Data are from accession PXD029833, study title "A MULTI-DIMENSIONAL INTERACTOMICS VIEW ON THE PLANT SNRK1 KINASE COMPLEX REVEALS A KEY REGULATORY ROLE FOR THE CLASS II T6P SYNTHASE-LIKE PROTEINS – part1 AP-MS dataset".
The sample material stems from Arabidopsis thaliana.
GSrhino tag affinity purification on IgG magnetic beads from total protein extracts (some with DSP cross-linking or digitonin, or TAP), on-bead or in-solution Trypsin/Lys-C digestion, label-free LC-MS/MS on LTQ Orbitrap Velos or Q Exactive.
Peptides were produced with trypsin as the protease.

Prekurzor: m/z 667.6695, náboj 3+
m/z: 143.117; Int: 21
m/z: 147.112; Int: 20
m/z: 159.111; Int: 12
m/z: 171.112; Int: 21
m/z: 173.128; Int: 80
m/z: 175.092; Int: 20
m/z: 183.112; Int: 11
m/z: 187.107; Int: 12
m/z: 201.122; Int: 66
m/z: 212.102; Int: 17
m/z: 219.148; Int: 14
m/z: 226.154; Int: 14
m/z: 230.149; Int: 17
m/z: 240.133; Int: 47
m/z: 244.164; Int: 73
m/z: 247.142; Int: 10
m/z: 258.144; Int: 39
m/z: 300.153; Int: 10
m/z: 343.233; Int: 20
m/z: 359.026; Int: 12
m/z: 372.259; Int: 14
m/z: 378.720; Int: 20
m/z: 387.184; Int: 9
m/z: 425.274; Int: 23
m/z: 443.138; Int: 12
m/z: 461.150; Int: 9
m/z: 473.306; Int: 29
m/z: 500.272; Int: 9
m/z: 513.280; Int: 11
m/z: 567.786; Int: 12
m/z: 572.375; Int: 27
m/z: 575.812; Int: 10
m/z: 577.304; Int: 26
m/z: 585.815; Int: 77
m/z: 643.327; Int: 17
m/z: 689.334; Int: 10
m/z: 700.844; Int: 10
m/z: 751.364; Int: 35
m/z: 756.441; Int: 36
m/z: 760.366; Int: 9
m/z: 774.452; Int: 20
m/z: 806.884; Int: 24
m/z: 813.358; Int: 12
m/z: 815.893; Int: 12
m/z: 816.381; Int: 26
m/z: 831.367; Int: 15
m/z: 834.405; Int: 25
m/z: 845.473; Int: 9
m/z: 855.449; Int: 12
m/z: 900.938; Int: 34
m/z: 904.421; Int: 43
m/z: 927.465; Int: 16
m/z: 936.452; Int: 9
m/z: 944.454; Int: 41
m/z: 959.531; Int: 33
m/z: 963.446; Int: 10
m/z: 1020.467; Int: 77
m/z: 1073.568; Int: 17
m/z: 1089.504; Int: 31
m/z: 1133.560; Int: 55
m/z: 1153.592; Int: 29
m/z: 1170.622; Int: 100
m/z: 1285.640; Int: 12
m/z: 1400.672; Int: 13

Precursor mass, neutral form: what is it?
1999.987 Da, calculated as (m/z − 1.00728) × 3.

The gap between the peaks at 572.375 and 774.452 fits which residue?
The spacing of 202.077 matches tryptophan (W) with oxidation, whose residue mass is 202.074.

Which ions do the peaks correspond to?
- y1, 147.112
- y2, 244.164
- y3, 372.259
- y4, 473.306
- y5, 572.375
- y6, 774.452
- y9, 959.531
- y10, 1073.568
- y11, 1170.622
- y11++, 585.815
- y12, 1285.640
- y12++, 643.327
- y13, 1400.672
- y13++, 700.844
- y14++, 751.364
- y17++, 900.938
- y18++, 944.454
- b2, 201.122
- b3, 258.144
- b5, 500.272
- b8, 831.367
- y2-H2O, 226.154
- y6-H2O, 756.441
- y6-H2O++, 378.720
- y11-NH3, 1153.592
- y11-NH3++, 577.304
- y15-H2O++, 806.884
- b2-H2O, 183.112
- b3-H2O, 240.133
- b8-H2O, 813.358
- a2, 173.128
- a3, 230.149
- GL-CO internal, 143.117
- GL internal, 171.112
- PN internal, 212.102
- GLE internal, 300.153
- SGLE internal, 387.184
- ETDD internal, 461.150

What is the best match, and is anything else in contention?
LSGLETDDPNGGAW(ox)VTKPK (prob. 0.90)

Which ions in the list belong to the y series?
y1, y2, y3, y4, y5, y6, y9, y10, y11, y12, y13, y14, y17 and y18.